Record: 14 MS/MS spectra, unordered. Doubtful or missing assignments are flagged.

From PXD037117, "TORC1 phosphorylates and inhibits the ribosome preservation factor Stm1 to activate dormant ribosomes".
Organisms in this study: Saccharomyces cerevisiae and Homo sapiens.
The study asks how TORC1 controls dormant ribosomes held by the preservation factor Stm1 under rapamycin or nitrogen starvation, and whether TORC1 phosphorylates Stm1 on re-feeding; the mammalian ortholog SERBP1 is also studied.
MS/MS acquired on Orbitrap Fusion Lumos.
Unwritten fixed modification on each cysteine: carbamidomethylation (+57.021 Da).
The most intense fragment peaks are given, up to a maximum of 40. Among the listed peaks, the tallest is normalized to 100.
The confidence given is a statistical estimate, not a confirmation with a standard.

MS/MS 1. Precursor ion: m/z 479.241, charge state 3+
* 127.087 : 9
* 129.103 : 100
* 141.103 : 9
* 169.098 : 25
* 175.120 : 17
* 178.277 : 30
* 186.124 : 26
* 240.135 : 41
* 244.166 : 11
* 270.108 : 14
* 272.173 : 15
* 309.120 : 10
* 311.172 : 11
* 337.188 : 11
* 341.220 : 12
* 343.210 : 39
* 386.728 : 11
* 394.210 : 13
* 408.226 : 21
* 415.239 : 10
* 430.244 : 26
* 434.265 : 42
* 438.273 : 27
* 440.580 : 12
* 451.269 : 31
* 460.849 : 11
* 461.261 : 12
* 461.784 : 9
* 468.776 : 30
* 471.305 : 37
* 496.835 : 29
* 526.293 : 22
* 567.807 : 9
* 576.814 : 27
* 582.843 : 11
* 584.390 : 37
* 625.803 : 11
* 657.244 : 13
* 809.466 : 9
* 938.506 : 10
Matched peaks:
175.120 → y1
343.210 → y3
471.305 → y4
584.390 → y5
434.265 → y7^2+
625.803 → y10^2+
186.124 → b2
468.776 → y8-H3PO4^2+
526.293 → y9-H3PO4^2+
576.814 → y10-H3PO4^2+
169.098 → b2-NH3
ID: GKTDS[Phospho]PWIKPAR (prob. 99%)

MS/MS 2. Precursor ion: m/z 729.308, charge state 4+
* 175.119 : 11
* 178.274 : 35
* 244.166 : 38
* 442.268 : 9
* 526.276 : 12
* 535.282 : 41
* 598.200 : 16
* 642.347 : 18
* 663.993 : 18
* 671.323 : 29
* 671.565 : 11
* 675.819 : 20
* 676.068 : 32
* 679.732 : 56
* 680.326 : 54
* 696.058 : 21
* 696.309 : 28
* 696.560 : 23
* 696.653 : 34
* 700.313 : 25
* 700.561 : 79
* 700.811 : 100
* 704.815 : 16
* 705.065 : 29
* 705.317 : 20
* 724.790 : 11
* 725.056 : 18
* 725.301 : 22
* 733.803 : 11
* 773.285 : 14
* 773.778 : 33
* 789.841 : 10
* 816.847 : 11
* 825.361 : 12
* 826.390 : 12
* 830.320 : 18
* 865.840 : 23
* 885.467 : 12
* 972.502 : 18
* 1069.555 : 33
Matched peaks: none
ID: not identified

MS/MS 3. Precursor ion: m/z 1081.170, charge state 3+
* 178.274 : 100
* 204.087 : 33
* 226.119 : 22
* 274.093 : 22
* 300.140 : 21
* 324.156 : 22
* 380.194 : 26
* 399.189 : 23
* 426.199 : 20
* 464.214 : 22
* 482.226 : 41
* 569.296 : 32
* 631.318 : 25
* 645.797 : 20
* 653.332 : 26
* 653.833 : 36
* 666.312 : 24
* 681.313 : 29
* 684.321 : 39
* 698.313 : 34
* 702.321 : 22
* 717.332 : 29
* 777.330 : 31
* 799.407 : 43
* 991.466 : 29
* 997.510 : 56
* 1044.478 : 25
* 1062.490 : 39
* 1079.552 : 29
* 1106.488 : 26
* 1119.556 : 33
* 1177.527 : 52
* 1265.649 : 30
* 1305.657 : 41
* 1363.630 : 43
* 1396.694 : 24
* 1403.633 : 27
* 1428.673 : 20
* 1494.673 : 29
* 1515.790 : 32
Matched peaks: none
ID: unknown

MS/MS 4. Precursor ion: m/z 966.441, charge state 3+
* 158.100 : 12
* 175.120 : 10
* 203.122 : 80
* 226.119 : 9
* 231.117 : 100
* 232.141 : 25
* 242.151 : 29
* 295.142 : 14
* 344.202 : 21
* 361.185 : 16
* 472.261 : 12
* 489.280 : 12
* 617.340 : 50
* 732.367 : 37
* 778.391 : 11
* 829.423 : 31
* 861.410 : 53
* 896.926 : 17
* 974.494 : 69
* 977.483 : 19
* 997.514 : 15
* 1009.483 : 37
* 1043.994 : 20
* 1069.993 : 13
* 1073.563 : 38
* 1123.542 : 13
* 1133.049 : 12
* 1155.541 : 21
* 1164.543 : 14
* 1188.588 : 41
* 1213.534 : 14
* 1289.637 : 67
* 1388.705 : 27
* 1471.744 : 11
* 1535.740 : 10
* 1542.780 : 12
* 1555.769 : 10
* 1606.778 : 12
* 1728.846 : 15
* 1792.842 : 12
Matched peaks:
175.120 → y1
232.141 → y2
361.185 → y3
489.280 → y4
617.340 → y5
732.367 → y6
861.410 → y7
974.494 → y8
1073.563 → y9
1188.588 → y10
1289.637 → y11
1388.705 → y12
1535.740 → y13
1606.778 → y14
1792.842 → y16
896.926 → y16^2+
1009.483 → y18^2+
1213.534 → y22^2+
231.117 → b2
344.202 → b3
472.261 → b4
1471.744 → y13-CH4SO
1542.780 → y14-CH4SO
1728.846 → y16-CH4SO
977.483 → y18-CH4SO^2+
1043.994 → y19-H3PO4^2+
1164.543 → y22-H3PO4^2+
203.122 → a2
226.119 → PQ internal
242.151 → IQ internal
ID: MVIQGPSS[Phospho]PQGEAM[Oxidation]VTDVLEDQKEGR (prob. 95%)

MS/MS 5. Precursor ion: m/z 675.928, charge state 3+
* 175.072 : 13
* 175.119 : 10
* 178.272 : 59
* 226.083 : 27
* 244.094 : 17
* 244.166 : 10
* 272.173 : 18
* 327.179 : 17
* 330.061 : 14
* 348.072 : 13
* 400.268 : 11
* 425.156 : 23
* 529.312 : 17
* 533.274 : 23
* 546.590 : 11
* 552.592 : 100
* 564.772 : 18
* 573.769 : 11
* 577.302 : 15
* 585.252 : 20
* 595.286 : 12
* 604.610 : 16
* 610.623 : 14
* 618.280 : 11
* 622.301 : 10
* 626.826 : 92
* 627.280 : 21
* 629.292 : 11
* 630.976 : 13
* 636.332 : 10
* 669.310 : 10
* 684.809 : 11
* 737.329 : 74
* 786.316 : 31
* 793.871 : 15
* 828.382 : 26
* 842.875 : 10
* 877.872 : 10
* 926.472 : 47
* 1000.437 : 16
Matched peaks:
175.119 → y1
272.173 → y2
400.268 → y3
529.312 → y4
786.316 → y13^2+
175.072 → b2
828.382 → y7-H3PO4
1000.437 → y9-H3PO4
564.772 → y10-H3PO4^2+
629.292 → y11-H3PO4^2+
737.329 → y13-H3PO4^2+
793.871 → y14-H3PO4^2+
244.094 → b3-H3PO4
ID: SSS[Phospho]ISEEKGDS[Phospho]DDEKPR (prob. 75%); alternatively S[Phospho]SSISEEKGDS[Phospho]DDEKPR (prob. 10%); alternatively SS[Phospho]SISEEKGDS[Phospho]DDEKPR (prob. 10%)

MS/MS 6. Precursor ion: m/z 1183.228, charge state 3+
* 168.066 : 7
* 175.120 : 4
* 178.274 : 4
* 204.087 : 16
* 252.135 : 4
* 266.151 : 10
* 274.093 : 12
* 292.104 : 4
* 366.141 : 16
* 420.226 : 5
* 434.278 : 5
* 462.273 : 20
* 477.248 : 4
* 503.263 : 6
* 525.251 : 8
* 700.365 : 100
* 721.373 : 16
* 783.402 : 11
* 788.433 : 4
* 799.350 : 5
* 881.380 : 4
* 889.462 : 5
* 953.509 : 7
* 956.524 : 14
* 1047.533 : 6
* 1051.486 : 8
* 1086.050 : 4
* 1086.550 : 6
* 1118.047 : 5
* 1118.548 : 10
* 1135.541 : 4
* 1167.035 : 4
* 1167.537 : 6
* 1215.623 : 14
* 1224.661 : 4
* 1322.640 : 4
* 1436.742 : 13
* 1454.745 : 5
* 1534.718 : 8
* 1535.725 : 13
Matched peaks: none
ID: no peptide assigned

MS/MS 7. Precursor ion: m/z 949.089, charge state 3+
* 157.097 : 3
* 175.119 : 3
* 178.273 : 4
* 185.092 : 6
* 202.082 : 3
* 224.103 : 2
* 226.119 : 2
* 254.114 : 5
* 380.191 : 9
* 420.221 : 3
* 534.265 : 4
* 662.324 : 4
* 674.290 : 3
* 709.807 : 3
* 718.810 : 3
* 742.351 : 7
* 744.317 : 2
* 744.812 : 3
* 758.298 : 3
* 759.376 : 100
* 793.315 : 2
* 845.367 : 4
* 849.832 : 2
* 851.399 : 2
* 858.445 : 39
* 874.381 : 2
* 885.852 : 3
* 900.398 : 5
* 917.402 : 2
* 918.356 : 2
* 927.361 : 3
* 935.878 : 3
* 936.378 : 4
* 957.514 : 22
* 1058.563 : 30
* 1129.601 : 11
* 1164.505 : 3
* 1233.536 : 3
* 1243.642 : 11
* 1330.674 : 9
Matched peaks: none
ID: unassigned

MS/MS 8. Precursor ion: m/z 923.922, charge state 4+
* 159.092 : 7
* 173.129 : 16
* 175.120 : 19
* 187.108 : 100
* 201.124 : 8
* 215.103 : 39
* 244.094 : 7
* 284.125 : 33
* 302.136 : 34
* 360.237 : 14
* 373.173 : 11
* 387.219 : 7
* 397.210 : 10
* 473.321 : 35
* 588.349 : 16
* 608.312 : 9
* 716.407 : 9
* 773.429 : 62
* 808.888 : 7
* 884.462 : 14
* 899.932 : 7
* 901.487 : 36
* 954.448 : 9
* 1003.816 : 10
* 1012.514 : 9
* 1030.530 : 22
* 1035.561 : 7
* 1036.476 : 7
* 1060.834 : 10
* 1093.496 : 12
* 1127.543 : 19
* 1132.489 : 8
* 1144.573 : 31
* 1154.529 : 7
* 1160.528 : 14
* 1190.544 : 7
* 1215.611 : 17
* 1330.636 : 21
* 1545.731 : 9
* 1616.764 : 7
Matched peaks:
175.120 → y1
360.237 → y3
473.321 → y4
588.349 → y5
716.407 → y6
773.429 → y7
387.219 → y7^2+
901.487 → y8
1030.530 → y9
1144.573 → y10
1215.611 → y11
608.312 → y11^2+
1330.636 → y12
1545.731 → y14
1616.764 → y15
808.888 → y15^2+
954.448 → y18^2+
1093.496 → y29^3+
215.103 → b2
302.136 → b3
884.462 → y8-NH3
1012.514 → y9-H2O
1127.543 → y10-NH3
284.125 → b3-H2O
397.210 → b4-H2O
1190.544 → b22-H3PO4^2+
187.108 → a2
173.129 → SL-CO internal
201.124 → SL internal
244.094 → QD internal
373.173 → SLGD internal
159.092 → immonium W
ID: DVSLGDWEFGKRDS[Phospho]LGAYASQDANEQGQDLGKR (prob. 90%); alternatively DVS[Phospho]LGDWEFGKRDSLGAYASQDANEQGQDLGKR (prob. 5%)

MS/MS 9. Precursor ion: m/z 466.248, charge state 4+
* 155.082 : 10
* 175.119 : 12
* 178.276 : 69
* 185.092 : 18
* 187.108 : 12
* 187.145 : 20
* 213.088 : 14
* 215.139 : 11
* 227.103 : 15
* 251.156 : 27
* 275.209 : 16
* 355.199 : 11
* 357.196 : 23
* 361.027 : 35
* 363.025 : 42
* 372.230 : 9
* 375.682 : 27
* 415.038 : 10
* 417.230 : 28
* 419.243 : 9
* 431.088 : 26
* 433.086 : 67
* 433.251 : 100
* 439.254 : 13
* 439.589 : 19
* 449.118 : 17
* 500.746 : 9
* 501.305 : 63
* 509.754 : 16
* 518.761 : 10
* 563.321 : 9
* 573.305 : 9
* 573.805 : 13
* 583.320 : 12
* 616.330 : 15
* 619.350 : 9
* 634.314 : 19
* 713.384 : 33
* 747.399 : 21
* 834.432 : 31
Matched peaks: none
ID: no peptide assigned

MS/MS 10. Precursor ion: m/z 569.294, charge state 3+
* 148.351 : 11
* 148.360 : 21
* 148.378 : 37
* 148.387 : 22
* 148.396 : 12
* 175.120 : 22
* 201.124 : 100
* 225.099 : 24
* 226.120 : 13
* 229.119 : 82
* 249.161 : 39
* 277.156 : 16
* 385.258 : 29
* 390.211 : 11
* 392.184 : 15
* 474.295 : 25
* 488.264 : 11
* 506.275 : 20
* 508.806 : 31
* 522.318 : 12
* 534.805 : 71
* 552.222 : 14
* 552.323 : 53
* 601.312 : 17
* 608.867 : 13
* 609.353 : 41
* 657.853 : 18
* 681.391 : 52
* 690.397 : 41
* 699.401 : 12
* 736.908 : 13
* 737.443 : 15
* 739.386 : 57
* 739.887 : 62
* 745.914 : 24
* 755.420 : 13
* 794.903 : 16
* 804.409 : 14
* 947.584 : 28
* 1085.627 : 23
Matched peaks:
175.120 → y1
385.258 → y3
522.318 → y4
609.353 → y5
737.443 → y6
947.584 → y8
474.295 → y8^2+
601.312 → y10^2+
657.853 → y11^2+
739.386 → y12^2+
229.119 → b2
392.184 → b3
508.806 → y9-H3PO4^2+
552.323 → y10-H3PO4^2+
608.867 → y11-H3PO4^2+
690.397 → y12-H3PO4^2+
794.903 → y13-H2O^2+
201.124 → a2
225.099 → SH internal
249.161 → YI-CO internal
277.156 → YI internal
739.887 → y12^2+ M+1
ID: VEYISS[Phospho]PLKSHPLR (prob. 95%)

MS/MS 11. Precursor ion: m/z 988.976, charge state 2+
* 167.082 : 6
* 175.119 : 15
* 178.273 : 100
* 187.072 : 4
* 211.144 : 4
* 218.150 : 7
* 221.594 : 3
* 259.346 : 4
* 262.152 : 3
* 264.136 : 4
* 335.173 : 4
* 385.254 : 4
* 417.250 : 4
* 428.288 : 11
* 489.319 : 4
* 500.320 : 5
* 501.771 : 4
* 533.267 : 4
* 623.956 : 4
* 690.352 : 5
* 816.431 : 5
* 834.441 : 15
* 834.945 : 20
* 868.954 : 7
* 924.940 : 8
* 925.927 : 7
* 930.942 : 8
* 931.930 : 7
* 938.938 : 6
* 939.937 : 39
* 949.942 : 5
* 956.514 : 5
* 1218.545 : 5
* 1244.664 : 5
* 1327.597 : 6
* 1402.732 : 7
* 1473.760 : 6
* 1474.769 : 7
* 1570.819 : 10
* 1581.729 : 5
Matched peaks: none
ID: unknown

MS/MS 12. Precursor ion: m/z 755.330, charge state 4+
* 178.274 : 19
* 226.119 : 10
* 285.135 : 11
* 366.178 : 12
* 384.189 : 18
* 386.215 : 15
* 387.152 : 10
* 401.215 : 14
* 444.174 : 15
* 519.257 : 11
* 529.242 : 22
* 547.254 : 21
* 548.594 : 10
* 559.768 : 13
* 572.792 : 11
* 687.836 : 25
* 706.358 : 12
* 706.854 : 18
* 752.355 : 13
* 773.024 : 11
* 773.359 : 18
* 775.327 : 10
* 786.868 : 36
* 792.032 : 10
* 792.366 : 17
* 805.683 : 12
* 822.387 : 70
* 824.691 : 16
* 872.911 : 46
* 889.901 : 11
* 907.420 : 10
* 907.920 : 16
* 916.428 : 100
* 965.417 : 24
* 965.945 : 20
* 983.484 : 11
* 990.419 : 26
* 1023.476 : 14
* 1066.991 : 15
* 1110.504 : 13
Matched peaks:
386.215 → y3
572.792 → y9^2+
687.836 → y11^2+
752.355 → y12^2+
965.417 → y16^2+
805.683 → y21^3+
824.691 → y22^3+
384.189 → b5
547.254 → b6
990.419 → b11
786.868 → y13-H3PO4^2+
822.387 → y14-H3PO4^2+
872.911 → y15-H3PO4^2+
916.428 → y16-H3PO4^2+
1023.476 → y18-H3PO4^2+
1066.991 → y19-H3PO4^2+
1110.504 → y20-H3PO4^2+
366.178 → b5-H2O
529.242 → b6-H2O
519.257 → a6
226.119 → GPA internal
387.152 → PSSD internal
ID: TGGPAYGPSSDVSTAS[Phospho]ETESEKREEPNR (prob. 98%)

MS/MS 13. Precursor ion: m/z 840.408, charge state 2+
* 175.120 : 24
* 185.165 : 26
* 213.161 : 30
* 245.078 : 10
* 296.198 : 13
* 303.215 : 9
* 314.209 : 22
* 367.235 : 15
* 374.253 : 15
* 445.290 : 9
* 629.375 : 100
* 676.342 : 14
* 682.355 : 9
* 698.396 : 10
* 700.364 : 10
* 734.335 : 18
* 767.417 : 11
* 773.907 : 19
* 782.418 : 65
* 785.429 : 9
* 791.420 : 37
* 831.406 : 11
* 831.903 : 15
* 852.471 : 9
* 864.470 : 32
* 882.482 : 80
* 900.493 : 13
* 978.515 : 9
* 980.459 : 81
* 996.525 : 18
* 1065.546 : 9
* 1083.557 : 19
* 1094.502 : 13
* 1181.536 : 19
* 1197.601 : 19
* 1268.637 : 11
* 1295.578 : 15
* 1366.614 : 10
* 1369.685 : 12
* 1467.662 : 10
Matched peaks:
175.120 → y1
303.215 → y2
374.253 → y3
445.290 → y4
629.375 → y6
980.459 → y9
1094.502 → y10
1181.536 → y11
1295.578 → y12
1366.614 → y13
1467.662 → y14
734.335 → y14^2+
213.161 → b2
314.209 → b3
700.364 → b7
698.396 → y7-H3PO4
785.429 → y8-H3PO4
882.482 → y9-H3PO4
996.525 → y10-H3PO4
1083.557 → y11-H3PO4
1197.601 → y12-H3PO4
1268.637 → y13-H3PO4
1369.685 → y14-H3PO4
296.198 → b3-H2O
367.235 → b4-H2O
682.355 → b7-H2O
185.165 → a2
791.420 → precursor-H3PO4^2+
831.406 → precursor-H2O^2+
831.903 → precursor-NH3^2+
ID: VLTANSNPSS[Phospho]PSAAKR (prob. 95%)

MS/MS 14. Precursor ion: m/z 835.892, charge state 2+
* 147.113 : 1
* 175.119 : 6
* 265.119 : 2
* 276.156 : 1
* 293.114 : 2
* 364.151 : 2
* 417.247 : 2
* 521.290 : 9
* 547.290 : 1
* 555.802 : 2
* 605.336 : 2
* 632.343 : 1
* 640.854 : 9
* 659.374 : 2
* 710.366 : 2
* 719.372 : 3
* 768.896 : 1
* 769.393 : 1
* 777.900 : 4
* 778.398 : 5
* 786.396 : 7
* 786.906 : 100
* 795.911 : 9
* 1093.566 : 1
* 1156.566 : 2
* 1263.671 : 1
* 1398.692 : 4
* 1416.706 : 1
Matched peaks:
175.119 → y1
417.247 → y3
659.374 → y5
521.290 → y8^2+
293.114 → b2
364.151 → b3
555.802 → y9-H3PO4^2+
605.336 → y10-H3PO4^2+
640.854 → y11-H3PO4^2+
1156.566 → b10-H3PO4
1398.692 → b12-H3PO4
265.119 → a2
786.906 → precursor-H3PO4^2+
ID: YEAVS[Phospho]PERLELER (prob. 99%)